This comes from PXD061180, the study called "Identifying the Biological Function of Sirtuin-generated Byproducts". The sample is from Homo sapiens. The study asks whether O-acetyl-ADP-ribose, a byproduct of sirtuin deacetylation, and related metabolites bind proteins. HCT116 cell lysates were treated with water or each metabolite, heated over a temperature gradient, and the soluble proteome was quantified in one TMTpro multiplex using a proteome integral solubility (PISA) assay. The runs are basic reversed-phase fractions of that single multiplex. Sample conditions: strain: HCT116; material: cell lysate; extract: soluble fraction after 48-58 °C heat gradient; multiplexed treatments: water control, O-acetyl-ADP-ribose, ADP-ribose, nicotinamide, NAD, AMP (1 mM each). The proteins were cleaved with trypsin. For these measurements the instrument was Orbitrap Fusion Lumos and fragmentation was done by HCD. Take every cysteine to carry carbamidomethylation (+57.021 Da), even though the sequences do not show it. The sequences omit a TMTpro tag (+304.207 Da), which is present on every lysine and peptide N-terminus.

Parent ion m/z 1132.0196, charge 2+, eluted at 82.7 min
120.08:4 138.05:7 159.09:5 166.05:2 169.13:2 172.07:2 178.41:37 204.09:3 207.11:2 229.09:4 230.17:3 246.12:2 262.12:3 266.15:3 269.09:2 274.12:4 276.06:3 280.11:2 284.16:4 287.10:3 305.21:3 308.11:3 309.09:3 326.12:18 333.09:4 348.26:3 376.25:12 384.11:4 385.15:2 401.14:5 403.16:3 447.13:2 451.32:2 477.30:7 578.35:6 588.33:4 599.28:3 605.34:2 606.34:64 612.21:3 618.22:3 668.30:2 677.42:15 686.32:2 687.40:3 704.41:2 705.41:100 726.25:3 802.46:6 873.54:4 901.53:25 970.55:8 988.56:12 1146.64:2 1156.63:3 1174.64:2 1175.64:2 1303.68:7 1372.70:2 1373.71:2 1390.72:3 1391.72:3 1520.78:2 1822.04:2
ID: ATEVPVSWESFNNGDCF - 99%
PTMs: only the fixed ones | Molecular formula: C94[13C]7H144N22[15N]2O33S | Monoisotopic mass: 2262.0224 Da | Precursor mass error: +1.0 ppm | Cleavages seen: 13 of 16 | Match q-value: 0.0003 | Specificity: one end was not made by the enzyme | Stretches of unproven order: N13-D15, C16-F17
Peak labels:
ion	m/z
immonium F	120.08
immonium W	159.09
int. NG	172.07
int. NN	229.09
int. SW-28	246.12
int. FN	262.12
int. PVS-18	266.15
int. SW	274.12
int. DC	276.06
int. PVS	284.16
int. NGD	287.10
cleaved tag	305.21
y2-18	308.11
y2	326.12
int. GDC	333.09
a1	348.26
b1	376.25
int. SWE-18	385.15
int. NNGD	401.14
int. SWE	403.16
int. NGDC	447.13
b2	477.30
a3	578.35
b3-18	588.33
int. PVSWE	599.28
b3	606.34
y5	612.21
a4	677.42
int. PVSWES	686.32
b4-18	687.40
b4	705.41
y6	726.25
b5	802.46
a6	873.54
b6	901.53
b7-18	970.55
b7	988.56
a8	1146.64
b8-18	1156.63
b8	1174.64
b8+i	1175.64
b9	1303.68
b10-18	1372.70
b10-18+i	1373.71
b10	1390.72
b10+i	1391.72